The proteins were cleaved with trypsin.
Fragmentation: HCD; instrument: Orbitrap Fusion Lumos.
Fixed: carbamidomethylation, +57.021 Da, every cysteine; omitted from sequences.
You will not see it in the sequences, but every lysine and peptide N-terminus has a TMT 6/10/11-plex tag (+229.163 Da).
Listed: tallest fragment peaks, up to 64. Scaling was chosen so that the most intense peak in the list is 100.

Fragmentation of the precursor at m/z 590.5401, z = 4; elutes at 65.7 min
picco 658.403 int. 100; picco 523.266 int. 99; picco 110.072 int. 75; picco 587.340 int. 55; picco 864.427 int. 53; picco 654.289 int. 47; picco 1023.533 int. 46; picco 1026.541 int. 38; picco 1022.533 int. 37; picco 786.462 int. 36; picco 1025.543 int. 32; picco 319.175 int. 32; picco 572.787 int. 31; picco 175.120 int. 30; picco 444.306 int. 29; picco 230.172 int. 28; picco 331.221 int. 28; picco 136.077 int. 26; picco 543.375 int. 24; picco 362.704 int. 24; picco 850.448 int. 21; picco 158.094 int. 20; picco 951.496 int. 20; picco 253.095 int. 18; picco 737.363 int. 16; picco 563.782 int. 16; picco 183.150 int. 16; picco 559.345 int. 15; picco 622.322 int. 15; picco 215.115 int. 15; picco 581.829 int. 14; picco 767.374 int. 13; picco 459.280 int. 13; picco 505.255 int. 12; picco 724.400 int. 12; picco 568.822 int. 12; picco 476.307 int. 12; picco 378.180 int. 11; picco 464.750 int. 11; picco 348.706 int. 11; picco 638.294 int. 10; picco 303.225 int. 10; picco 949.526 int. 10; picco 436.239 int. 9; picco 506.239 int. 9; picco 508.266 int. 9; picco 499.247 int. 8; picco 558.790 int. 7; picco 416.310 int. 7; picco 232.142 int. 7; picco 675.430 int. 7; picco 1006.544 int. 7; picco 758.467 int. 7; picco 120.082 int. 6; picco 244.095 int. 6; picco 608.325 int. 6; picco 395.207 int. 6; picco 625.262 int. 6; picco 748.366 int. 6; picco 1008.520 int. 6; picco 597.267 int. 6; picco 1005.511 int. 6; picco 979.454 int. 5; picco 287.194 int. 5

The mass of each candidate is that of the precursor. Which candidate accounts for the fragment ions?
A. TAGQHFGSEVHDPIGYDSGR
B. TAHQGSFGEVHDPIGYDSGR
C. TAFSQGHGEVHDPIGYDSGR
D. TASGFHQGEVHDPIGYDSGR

A fits best. In terms of matched b and y ions, the counts are 20 for A, 16 for B, 14 for C and 14 for D.

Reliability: 99%
Peak assignments: y1 at 175.120, y2 at 232.142, y3 at 319.175, y5 at 597.267, y6 at 654.289, y7 at 767.374, y8 at 864.427, y9 at 979.454, b1 at 331.221, b3 at 459.280, b4 at 587.340, b5 at 724.400, b5++ at 362.704, b6++ at 436.239, b7++ at 464.750, b8++ at 508.266, b9++ at 572.787, b10++ at 622.322, b12++ at 748.366, b12+++ at 499.247, y1-NH3 at 158.094, y2-NH3 at 215.115, b9-H2O++ at 563.782, a1 at 303.225, a4 at 559.345, int HD at 253.095, H immonium at 110.072, F immonium at 120.082, Y immonium at 136.077, tag ion at 230.172